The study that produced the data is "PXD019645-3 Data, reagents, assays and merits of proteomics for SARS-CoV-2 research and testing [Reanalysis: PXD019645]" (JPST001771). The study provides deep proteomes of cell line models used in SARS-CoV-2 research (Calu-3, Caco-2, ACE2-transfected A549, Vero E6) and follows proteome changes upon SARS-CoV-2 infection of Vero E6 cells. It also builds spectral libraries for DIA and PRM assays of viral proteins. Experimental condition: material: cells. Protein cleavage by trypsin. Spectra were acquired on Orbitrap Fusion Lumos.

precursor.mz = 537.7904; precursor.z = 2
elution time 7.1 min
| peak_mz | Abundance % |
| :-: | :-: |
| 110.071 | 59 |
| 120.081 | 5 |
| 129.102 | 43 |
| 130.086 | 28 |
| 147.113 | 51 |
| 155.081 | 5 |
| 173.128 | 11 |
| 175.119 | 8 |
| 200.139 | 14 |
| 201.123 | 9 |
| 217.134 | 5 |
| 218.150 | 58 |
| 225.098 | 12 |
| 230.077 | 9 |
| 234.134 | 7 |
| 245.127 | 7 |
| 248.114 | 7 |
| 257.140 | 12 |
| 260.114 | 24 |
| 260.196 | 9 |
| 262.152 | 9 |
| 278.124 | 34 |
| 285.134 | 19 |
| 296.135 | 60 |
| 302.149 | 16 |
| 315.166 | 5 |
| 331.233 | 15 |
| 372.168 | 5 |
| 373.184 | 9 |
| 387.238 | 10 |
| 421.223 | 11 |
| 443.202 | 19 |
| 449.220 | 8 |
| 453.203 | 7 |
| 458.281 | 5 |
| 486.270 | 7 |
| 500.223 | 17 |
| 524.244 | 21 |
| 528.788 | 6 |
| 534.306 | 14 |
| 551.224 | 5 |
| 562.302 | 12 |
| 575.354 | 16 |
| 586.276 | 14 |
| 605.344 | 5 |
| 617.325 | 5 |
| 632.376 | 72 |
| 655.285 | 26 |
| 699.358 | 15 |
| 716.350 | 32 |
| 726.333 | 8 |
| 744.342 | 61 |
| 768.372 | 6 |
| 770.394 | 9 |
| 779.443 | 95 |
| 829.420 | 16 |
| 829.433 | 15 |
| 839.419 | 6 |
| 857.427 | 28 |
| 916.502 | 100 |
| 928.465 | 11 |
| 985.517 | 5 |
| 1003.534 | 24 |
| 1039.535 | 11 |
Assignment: ASHFGPFIAK - near certain, 99%
Modified residues: none; Mass error: +0.4 ppm; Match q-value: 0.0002; Precursor neutral mass: 1073.566 Da; Stretches of unproven order: P6-F7
Peaks accounted for:
110.07	Imm-H
120.08	Imm-F
129.10	y1-18
130.09	y1-17
147.11	y1
155.08	int(GP)
200.14	y2-18
201.12	y2-17
217.13	int(PF-28)
218.15	y2
225.10	int(SH)
245.13	int(PF)
257.14	int(HF-28)
278.12	b3-18
285.13	int(HF)
296.14	b3
302.15	int(FGP)
331.23	y3
372.17	int(SHF)
443.20	b4
449.22	int(FGPF)
500.22	b5
528.79	precursor-18(2+)
575.35	y5
632.38	y6
716.35	a7
726.33	b7-18
744.34	b7
779.44	y7
829.43	a8
839.42	b8-18
857.43	b8
916.50	y8
928.47	b9
985.52	y9-18
1003.53	y9